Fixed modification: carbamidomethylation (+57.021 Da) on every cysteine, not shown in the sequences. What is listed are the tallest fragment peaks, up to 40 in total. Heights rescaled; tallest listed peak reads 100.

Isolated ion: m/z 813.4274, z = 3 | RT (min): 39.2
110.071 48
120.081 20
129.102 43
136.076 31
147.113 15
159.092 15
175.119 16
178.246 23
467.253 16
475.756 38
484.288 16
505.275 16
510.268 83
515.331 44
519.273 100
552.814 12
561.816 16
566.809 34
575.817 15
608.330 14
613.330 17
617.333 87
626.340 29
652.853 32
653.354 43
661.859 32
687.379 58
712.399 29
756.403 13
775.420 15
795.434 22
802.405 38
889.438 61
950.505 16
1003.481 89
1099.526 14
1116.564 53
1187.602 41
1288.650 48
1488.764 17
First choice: IRVDEVTHSITALNSN(deam)GDVQIR
How sure: 99%
Competing matches: nothing close
Chemical formula: C102H172N32O37
Theoretical neutral mass: 2437.2561 Da
Explained intensity: 82%
Observed mass: 2437.260 Da
What each peak is:
110.071 48 Imm-H
120.081 20 ?
129.102 43 ?
136.076 31 ?
147.113 15 ?
159.092 15 ?
175.119 16 y1
178.246 23 ?
467.253 16 ?
475.756 38 b8 2+
484.288 16 b4
505.275 16 ?
510.268 83 b9-H2O 2+
515.331 44 y4
519.273 100 b9 2+
552.814 12 ?
561.816 16 ?
566.809 34 b10-H2O 2+
575.817 15 b10 2+
608.330 14 ?
613.330 17 b5
617.333 87 b11-H2O 2+
626.340 29 b11 2+
652.853 32 b12-H2O 2+
653.354 43 b12-H2O 2+ isotope
661.859 32 b12 2+
687.379 58 y6
712.399 29 b6
756.403 13 ?
775.420 15 b14 2+
795.434 22 b7-H2O
802.405 38 y7
889.438 61 y8
950.505 16 b8
1003.481 89 y9
1099.526 14 ?
1116.564 53 y10
1187.602 41 y11
1288.650 48 y12
1488.764 17 y14

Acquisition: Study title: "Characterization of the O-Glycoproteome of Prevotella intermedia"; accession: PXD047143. The sample was obtained from Prevotella intermedia ATCC 25611 = DSM 20706. Sample conditions: strain: ATCC 25611. enzyme=trypsin. For these measurements the instrument was Orbitrap Fusion Lumos.